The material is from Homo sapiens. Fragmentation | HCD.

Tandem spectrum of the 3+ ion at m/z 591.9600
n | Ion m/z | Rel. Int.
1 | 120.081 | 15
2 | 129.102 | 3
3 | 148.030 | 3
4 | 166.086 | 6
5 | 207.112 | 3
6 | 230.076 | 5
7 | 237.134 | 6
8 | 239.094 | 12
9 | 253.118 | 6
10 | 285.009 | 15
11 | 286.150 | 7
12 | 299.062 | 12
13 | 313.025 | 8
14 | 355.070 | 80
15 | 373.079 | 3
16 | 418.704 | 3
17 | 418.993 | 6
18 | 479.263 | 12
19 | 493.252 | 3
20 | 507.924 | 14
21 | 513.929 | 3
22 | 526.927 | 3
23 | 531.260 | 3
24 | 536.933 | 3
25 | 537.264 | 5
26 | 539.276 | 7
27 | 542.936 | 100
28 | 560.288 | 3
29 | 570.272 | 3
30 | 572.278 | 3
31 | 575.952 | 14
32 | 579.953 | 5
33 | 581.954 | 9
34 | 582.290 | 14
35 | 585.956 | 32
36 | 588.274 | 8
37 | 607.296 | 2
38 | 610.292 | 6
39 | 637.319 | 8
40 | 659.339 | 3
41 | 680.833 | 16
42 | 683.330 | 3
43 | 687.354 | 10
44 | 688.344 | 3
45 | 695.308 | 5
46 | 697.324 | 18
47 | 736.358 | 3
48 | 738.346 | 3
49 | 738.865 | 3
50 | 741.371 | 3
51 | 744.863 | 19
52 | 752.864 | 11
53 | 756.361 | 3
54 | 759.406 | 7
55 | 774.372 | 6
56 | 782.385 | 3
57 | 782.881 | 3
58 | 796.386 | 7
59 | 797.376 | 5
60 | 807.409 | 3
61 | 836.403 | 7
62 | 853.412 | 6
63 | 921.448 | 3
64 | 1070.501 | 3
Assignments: 585.956 = parent-H2O^3; 744.863 = y14^2; 697.324 = y7; 680.833 = y13^2; 120.081 = imm F; 752.864 = b14-NH3^2; 687.354 = b6; 637.319 = y12^2; 588.274 = b5; 286.150 = b2; 539.276 = b9^2; 796.386 = b15-NH3^2; 836.403 = y8-NH3; 166.086 = y1; 610.292 = y6; 253.118 = y2; 774.372 = b7; 418.704 = y8-NH3^2; 921.448 = b8; 1070.501 = y10-NH3; 736.358 = y14-NH3^2; 756.361 = b7-H2O; 570.272 = b5-H2O; 683.330 = b13^2
Peptide call: [+42.0106]-SRQSSVSFRSGGSRSF
Probability: 99%
Mods: acetylation on the N-terminus; Error: +1.6 ppm; From protein: Keratin, type II cytoskeletal 5 (KRT5, P13647); Observed mass: 1772.858 Da